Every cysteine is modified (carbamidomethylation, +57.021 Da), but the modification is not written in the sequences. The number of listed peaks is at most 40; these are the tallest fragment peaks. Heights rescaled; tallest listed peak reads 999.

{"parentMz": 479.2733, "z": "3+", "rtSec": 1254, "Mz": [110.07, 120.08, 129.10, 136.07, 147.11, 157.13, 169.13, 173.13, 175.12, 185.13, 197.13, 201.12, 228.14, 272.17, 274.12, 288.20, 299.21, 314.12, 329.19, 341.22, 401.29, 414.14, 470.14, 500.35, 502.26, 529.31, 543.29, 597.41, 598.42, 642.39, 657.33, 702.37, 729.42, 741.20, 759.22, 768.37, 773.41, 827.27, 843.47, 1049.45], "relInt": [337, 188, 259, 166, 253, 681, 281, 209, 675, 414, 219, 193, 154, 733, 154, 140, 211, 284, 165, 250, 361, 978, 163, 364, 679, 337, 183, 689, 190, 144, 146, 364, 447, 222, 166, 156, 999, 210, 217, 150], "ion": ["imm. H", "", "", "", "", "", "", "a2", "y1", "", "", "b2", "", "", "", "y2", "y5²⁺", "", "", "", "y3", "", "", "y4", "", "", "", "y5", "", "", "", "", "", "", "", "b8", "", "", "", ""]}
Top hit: LSQHTGSGAPVLLR 99%
Precursor error: +2.6 ppm; Explained intensity: 25%; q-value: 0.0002; From protein: Persulfide dioxygenase ETHE1, mitochondrial (ETHE1, Q3T094); Species: Bos taurus; Measured neutral mass: 1434.798 Da; Order not fixed by the main ion series: L1-S2, Q3-G8

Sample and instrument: The sample comes from Bos taurus. Conditions of this sample: strain: Holstein; material: rumen epithelium. The protein sample was treated with trypsin for digestion. Spectra were acquired by HCD fragmentation; the instrument was Q Exactive HF.